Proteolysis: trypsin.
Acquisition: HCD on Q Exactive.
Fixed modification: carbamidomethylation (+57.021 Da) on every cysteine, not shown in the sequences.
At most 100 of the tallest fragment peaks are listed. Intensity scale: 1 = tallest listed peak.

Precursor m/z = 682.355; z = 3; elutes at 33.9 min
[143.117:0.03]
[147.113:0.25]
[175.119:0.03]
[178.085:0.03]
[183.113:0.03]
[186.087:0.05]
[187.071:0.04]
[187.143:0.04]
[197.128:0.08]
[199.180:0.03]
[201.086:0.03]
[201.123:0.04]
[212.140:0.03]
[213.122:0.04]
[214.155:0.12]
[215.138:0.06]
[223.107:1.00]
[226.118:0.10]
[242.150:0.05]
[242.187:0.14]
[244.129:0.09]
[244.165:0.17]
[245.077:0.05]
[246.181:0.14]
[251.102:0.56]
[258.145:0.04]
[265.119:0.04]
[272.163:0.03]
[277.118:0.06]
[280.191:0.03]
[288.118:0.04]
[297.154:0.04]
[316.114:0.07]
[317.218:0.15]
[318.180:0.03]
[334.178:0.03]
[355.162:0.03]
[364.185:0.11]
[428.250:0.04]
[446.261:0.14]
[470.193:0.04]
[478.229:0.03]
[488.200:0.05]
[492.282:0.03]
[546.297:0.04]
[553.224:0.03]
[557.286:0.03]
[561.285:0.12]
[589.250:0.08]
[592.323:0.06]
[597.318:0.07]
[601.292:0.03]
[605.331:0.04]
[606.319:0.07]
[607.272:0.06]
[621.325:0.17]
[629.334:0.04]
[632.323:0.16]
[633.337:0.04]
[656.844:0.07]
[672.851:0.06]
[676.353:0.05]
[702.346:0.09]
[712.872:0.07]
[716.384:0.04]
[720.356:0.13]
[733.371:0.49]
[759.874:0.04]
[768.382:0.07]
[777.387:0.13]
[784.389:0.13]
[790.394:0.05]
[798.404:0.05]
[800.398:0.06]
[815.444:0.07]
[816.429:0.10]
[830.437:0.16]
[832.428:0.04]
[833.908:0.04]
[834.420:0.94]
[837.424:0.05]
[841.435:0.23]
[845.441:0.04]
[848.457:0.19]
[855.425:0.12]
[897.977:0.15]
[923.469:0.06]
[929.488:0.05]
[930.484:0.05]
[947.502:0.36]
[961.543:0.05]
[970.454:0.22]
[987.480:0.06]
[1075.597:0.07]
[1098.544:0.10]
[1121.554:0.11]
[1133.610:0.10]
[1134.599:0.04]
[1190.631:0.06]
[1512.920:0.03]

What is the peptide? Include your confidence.
SYLKEYADKLTTADEAVK
Conf.: 99%

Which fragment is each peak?
147.113 [y1], 246.181 [y2], 317.218 [y3], 446.261 [y4], 561.285 [y5], 632.323 [y6], 733.371 [y7], 834.420 [y8], 947.502 [y9], 1075.597 [y10], 1190.631 [y11], 712.872 [y13^2], 777.387 [y14^2], 841.435 [y15^2], 897.977 [y16^2], 251.102 [b2], 364.185 [b3], 492.282 [b4], 621.325 [b5], 784.389 [b6], 855.425 [b7], 970.454 [b8], 1098.544 [b9], 606.319 [b10^2], 656.844 [b11^2], 800.398 [b14^2], 428.250 [y4-H2O], 929.488 [y9-H2O], 930.484 [y9-NH3], 768.382 [y14-H2O^2], 832.428 [y15-H2O^2], 597.318 [b10-H2O^2], 223.107 [a2], 676.353 [precursor-H2O^3], 187.071 [AD internal], 187.143 [LT-CO internal], 197.128 [LT-H2O internal], 201.086 [EA internal], 215.138 [LT internal], 242.187 [LK internal], 244.129 [DK internal], 245.077 [DE internal], 258.145 [KE internal], 288.118 [TAD internal], 316.114 [ADE internal], 478.229 [YADK internal]

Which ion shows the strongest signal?
The peak at m/z 223.107 comes from a2, that is, the first 2 residues (SY), charge 1+, minus CO.

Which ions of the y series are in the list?
y1, y2, y3, y4, y5, y6, y7, y8, y9, y10, y11, y13, y14, y15 and y16.

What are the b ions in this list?
b2, b3, b4, b5, b6, b7, b8, b9, b10, b11 and b14.

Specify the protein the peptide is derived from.
Butyryl-CoA:acetate CoA-transferase (HMP0721_2252, E6MJR7, Pseudoramibacter alactolyticus), residues 2 to 19.